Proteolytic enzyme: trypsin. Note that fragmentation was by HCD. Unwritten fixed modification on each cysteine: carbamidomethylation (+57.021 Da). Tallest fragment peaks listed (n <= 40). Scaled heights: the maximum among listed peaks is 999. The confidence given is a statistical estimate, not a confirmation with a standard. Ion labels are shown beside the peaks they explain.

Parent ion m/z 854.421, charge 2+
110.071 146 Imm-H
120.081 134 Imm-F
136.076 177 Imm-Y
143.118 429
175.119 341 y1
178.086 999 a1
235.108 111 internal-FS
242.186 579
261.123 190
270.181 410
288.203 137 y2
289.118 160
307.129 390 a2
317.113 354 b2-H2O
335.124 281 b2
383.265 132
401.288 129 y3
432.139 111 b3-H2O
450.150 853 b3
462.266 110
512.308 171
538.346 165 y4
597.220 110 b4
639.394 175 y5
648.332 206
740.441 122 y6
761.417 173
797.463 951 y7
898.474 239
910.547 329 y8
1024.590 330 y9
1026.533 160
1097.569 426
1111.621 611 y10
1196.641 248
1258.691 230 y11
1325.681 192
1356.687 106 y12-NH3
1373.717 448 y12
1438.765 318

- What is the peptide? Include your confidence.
  (ac)-YEDFSNLGTTHLLR (0.99)

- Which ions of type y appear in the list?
  y1, y2, y3, y4, y5, y6, y7, y8, y9, y10, y11 and y12.